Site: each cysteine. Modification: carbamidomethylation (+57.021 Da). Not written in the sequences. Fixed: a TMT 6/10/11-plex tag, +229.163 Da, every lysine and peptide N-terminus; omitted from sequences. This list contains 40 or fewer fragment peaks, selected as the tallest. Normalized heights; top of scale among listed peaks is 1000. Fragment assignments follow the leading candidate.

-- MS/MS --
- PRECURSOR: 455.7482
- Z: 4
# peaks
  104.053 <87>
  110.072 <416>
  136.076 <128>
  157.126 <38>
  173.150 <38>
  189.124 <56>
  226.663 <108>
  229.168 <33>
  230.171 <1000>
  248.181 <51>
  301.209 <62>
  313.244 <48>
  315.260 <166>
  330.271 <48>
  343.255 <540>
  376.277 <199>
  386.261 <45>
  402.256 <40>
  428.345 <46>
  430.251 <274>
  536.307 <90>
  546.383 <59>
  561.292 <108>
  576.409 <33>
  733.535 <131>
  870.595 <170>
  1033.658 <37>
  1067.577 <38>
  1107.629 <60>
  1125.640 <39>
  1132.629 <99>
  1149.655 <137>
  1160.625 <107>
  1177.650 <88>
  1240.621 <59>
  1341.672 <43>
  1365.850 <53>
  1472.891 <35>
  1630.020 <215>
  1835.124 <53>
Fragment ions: cleaved tag = 230.171, b1 = 343.255, imm H = 110.072, y1 = 376.277, a1 = 315.260, y2 = 536.307, imm M = 104.053, y6 = 1067.577
First choice: LHTGDRPFMCK, 90%
Mods: only the fixed ones
Calculated mass: 1818.9639 Da
Bonds covered: 4 of 10
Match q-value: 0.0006
Organism: Homo sapiens
Precursor neutral mass: 1818.964 Da

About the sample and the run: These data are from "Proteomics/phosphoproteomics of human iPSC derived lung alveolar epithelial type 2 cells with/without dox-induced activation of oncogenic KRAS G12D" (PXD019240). Source organism: Homo sapiens. Protease used: trypsin. Source instrument: Q Exactive HF-X. Multiply charged fragments may be listed at their singly charged m/z, since the data were charge-deconvoluted.